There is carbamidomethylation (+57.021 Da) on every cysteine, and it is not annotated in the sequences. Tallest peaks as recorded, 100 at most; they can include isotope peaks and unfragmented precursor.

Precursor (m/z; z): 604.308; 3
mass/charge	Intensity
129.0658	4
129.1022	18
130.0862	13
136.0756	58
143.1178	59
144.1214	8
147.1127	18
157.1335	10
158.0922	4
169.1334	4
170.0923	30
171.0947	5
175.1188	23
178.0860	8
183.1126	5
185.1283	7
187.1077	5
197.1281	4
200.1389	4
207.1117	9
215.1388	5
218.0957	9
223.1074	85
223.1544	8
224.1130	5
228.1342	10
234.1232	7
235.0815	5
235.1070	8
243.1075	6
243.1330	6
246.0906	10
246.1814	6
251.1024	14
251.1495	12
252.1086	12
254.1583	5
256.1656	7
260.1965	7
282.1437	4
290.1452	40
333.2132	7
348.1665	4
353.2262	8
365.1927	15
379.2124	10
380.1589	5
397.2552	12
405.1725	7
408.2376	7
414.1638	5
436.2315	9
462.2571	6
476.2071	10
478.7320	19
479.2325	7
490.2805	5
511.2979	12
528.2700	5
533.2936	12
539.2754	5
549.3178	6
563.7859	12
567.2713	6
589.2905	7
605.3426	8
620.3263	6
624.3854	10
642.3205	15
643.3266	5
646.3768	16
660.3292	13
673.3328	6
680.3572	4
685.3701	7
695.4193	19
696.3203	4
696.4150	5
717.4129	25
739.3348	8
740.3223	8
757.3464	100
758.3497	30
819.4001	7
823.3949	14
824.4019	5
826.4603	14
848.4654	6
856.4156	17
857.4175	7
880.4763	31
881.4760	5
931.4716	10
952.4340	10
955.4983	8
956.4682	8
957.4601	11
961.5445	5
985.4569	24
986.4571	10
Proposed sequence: RPVSSDDVEMAINHIK - 99%
Modified residues: none
Theoretical neutral mass: 1809.9043 Da
Backbone bonds with an ion: 12 of 15
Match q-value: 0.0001
From protein: Transcriptional repressor NrdR (nrdR, P0A8D2)
Observed mass: 1809.902 Da
Explained peaks: y1 at 147.11, y2 at 260.20, y3 at 397.26, y4 at 511.30, y5 at 624.39, y6 at 695.42, y7 at 826.46, y8 at 955.50, b2 at 254.16, b3 at 353.23, b6 at 642.32, b7 at 757.35, b8 at 856.42, b9 at 985.46, y1-H2O at 129.10, y1-NH3 at 130.09, y15-NH3++ at 819.40, b7-H2O at 739.33, b7-NH3 at 740.32, a9 at 957.46, INH internal at 365.19, AINH internal at 436.23, b6 M+1 at 643.33, b7 M+1 at 758.35, b8 M+1 at 857.42, b9 M+1 at 986.46

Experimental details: The sample was obtained from Escherichia coli. For digestion, trypsin was used. Instrument = Q Exactive; fragmentation = HCD.